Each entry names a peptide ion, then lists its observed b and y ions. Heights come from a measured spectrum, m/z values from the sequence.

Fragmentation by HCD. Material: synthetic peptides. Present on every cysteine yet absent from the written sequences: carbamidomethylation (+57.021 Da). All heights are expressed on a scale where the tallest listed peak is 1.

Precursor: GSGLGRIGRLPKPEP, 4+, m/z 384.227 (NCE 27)
116.071[0.560] [y1]
145.061[0.136] [b2]
245.113[0.035] [y2]
342.166[0.016] [y3]
407.247[0.135] [y11^3+]
418.753[0.023] [y7^2+]
444.942[0.151] [y12^3+]
463.949[1.000] [y13^3+]
473.612[0.045] [b14^3+]
492.960[0.111] [y14^3+]
503.806[0.025] [y9^2+]
596.867[0.048] [b12^2+]
610.367[0.042] [y11^2+]

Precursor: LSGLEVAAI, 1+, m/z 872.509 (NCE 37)
132.102[0.060] [y1]
201.123[0.391] [b2]
203.139[0.149] [y2]
258.145[1.000] [b3]
371.229[0.179] [b4]
500.271[0.165] [b5]

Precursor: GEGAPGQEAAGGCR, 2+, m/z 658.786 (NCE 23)
187.071[0.027] [b2]
244.093[0.061] [b3]
315.130[0.244] [b4]
449.193[0.055] [y4]
501.725[1.000] [y10^2+]
520.230[0.033] [y5]
537.243[0.046] [y11^2+]
565.754[0.106] [y12^2+]
591.267[0.041] [y6]
720.309[0.048] [y7]
868.380[0.032] [b10]
905.389[0.046] [y9]
1002.442[0.490] [y10]

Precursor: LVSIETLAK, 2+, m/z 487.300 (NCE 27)
147.113[0.010] [y1]
213.160[0.238] [b2]
218.150[0.015] [y2]
300.192[0.021] [b3]
331.234[0.012] [y3]
337.708[0.002] [y6^2+]
381.224[0.010] [y7^2+]
430.758[0.009] [y8^2+]
432.282[0.029] [y4]
561.324[0.071] [y5]
674.408[0.050] [y6]
761.440[1.000] [y7]
860.509[0.084] [y8]

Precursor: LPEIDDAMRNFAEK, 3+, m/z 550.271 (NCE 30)
147.113[0.144] [y1]
211.144[0.093] [b2]
276.155[0.062] [y2]
340.187[0.069] [b3]
347.193[0.023] [y3]
483.745[0.189] [y8^2+]
494.261[0.023] [y4]
541.258[0.133] [y9^2+]
598.772[0.236] [y10^2+]
655.314[0.662] [y11^2+]
719.835[0.929] [y12^2+]
768.362[1.000] [y13^2+]
966.483[0.024] [y8]
1081.510[0.021] [y9]
1196.536[0.044] [y10]

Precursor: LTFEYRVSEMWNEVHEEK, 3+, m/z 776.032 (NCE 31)
147.113[0.316] [y1]
215.139[0.534] [b2]
276.155[0.120] [y2]
405.198[0.109] [y3]
542.257[0.689] [y4]
641.325[0.263] [y5]
770.368[0.293] [y6]
884.411[0.523] [y7]
918.423[0.325] [y14^2+]
982.944[0.293] [y15^2+]
1056.478[1.000] [y16^2+]
1070.490[0.112] [y8]
1107.002[0.576] [y17^2+]
1125.557[0.391] [b9]
1256.598[0.287] [b10]